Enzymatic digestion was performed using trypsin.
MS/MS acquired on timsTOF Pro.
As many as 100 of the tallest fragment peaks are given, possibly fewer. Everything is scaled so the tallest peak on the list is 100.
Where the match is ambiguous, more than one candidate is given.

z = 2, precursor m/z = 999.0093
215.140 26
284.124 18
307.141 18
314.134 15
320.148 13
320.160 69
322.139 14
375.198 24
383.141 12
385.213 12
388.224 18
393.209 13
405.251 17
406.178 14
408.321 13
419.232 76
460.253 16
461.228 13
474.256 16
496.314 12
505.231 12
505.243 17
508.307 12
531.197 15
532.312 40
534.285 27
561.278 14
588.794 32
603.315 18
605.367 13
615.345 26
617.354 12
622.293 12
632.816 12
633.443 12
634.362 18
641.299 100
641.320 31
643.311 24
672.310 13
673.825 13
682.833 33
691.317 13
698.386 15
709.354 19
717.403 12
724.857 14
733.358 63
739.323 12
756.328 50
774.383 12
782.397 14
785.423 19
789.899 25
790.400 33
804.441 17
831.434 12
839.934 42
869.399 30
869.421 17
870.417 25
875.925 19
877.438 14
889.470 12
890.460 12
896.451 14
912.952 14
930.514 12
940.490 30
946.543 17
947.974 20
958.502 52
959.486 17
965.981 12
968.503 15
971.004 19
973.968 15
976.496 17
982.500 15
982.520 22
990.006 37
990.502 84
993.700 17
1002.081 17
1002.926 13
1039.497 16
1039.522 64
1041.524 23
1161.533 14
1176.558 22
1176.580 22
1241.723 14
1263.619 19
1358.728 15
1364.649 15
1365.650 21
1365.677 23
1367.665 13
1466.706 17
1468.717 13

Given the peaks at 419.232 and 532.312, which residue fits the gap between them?
Measured gap 113.080 versus residue mass 113.084: a match to leucine or isoleucine (L/I).

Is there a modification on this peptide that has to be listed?
No, none to report.

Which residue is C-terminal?
Residue: arginine (R).

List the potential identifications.
1) GYVVLTTSHGILDHEEAR (0.99)

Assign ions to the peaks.
internal-LT (215.140); b(3) (320.160); y(3) (375.198); b(4) (419.232); b(5) (532.312); y(10) 2+ (588.794); b(6)-H2O (615.345); y(5) (641.299); y(12)-H2O 2+ (673.825); y(12) 2+ (682.833); y(13) 2+ (733.358); y(6) (756.328); y(14) 2+ (789.899); y(14) 2+ 13C (790.400); y(7) (869.421); b(9)-H2O (940.490); b(9) (958.502); y(8) (982.500); parent-H2O 2+ (990.006); parent-NH3 2+ (990.502); y(9) (1039.522); y(10) (1176.580); y(11) (1263.619); y(12) (1364.649); y(12) 13C (1365.650)

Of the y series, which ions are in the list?
y3, y5, y6, y7, y8, y9, y10, y11, y12, y13 and y14.

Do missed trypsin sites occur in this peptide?
None present.

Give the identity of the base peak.
Assignment for m/z 641.299: y(5), i.e. the last 5 residues (HEEAR), charge 1+.

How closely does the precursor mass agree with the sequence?
Against the calculated m/z of 999.0080, the error is +1.3 ppm.